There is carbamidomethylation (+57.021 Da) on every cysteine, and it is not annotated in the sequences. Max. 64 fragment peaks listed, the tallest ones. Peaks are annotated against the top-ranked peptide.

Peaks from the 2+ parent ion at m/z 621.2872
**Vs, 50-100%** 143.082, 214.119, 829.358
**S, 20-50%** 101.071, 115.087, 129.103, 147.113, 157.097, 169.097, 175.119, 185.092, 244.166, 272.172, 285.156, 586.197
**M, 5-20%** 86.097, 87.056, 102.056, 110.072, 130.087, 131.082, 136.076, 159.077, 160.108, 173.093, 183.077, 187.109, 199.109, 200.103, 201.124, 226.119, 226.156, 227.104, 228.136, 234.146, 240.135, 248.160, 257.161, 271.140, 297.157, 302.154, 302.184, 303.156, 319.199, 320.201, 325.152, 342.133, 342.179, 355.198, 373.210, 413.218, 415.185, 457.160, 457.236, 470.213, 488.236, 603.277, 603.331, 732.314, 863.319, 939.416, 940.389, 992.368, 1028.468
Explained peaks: 147.113 is y1; 244.166 is y2; 373.210 is y3; 488.236 is y4; 732.314 is y6; 829.358 is y7; 415.185 is y7^2; 143.082 is b2; 214.119 is b3; 285.156 is b4; 413.218 is b5; 129.103 is y1-18; 130.087 is y1-17; 226.156 is y2-18; 355.198 is y3-18; 939.416 is y8-18; 940.389 is y8-17; 470.213 is y8-18^2; 115.087 is a2; 257.161 is a4; 199.109 is int. PE-28; 200.103 is int. AQ; 226.119 is int. QP; 227.104 is int. PE; 271.140 is int. AAQ; 297.157 is int. AQP; 342.133 is int. PED; 342.179 is int. AAAQ; 457.160 is int. PEDD; 586.197 is int. PEDDE; 101.071 is Imm-Q; 102.056 is Imm-E
Leading candidate: AAAAQPEDDEPK [99%]
Elemental formula: C51H80N14O22
Calculated mass: 1240.5572 Da
Intensity explained: 66%
Cleavages seen: 9 of 11
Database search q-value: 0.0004
Observed mass: 1240.560 Da
Specificity: one end was not made by the enzyme
Order not shown by the fragments: E7-D8

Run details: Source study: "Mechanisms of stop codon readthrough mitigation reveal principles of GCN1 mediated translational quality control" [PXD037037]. Species in the dataset: Caenorhabditis elegans and Homo sapiens. The sample was digested using trypsin. MS instrument: Q Exactive HF | fragmentation: HCD.